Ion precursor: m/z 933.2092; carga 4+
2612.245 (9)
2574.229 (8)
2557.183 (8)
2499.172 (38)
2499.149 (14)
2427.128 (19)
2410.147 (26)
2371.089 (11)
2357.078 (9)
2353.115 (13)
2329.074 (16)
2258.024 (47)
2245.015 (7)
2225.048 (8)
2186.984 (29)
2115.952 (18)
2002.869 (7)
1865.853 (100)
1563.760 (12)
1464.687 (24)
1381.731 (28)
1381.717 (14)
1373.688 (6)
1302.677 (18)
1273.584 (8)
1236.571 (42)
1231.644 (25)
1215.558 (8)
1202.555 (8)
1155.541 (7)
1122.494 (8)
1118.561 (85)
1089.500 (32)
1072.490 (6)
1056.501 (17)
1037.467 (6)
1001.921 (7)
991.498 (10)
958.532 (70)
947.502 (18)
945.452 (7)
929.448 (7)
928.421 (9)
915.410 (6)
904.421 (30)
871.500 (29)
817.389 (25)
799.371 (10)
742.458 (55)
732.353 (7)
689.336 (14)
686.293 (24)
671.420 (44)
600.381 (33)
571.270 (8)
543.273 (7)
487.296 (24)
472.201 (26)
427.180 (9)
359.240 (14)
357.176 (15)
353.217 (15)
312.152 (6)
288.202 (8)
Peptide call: (+57.02)-LADDVDLEQVANETHGHVGADLAALC(+57.02)SEAALQAIR
Confidence: moderate, 70%
Lower-ranked matches: none of these [very low, 30%]
Precursor neutral mass: 3728.808 Da
Peak annotations: y2 (288.202), b3 (357.176), y3 (359.240), b4 (472.201), y4 (487.296), a5 (543.273), b5 (571.270), y5 (600.381), y6 (671.420), b6 (686.293), y7 (742.458), b7 (799.371), y8 (871.500), b8 (928.421), y9 (958.532), y10 (1118.561), b21 2+ (1122.494), b10 (1155.541), y11 (1231.644), y12 (1302.677), b22 (2357.078), b23-H2O (2410.147), b24 (2499.172), b25 (2612.245)

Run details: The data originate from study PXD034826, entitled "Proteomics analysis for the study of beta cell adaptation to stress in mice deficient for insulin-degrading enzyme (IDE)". In terms of species, the sample is from Mus musculus. Sample details: strain: NOD; material: pancreatic islets. The protease used was trypsin. Instrument = timsTOF. Fragment peaks have been charge-reduced to 1+ wherever their charge could be determined.